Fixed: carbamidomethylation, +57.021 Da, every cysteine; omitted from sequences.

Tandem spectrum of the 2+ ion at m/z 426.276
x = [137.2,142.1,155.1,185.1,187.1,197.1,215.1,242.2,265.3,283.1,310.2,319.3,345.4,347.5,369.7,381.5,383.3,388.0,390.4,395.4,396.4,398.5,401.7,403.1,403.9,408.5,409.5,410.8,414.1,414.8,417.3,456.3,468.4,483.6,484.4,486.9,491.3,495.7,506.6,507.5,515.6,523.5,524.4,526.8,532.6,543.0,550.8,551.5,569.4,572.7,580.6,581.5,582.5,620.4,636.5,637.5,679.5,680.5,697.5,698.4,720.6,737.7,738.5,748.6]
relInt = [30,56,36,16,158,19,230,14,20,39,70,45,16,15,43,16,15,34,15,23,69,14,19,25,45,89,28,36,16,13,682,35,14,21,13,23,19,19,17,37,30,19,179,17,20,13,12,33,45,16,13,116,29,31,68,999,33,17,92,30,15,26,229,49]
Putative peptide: ITIQLQK[Label:13C(6)15N(2)] (99%)
Modifications: a heavy SILAC label on K7
Molecular formula: C32[13C]6H70N8[15N]2O11
Calculated monoisotopic mass: 850.5368 Da
Explained intensity: 72%
Source protein: TelA-like protein SAV1406 (SAV1406, P60107)
Location: 140-146
Observed mass: 850.537 Da
Residues whose order the peaks leave open: none
Matched peaks: 137.2 (y1-H2O) | 155.1 (y1) | 187.1 (a2) | 215.1 (b2) | 283.1 (y2) | 310.2 (b3-H2O) | 319.3 (y5^2) | 396.4 (y3) | 417.3 (p-H2O^2) | 456.3 (b4) | 524.4 (y4) | 551.5 (b5-H2O) | 569.4 (b5) | 620.4 (y5-NH3) | 637.5 (y5) | 679.5 (b6-H2O) | 697.5 (b6) | 698.4 (b6 13C) | 738.5 (y6)

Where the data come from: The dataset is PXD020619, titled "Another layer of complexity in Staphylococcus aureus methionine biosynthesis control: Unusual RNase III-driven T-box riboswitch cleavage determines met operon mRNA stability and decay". The sample under study is from Staphylococcus aureus subsp. aureus str. Newman. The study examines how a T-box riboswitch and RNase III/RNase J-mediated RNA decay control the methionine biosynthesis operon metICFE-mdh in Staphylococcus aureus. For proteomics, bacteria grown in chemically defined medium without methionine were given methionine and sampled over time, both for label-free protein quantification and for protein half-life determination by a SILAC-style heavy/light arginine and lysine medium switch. Protease for the digest: trypsin. Spectra were acquired by CID fragmentation. Fragment m/z values are accurate only to about 0.5.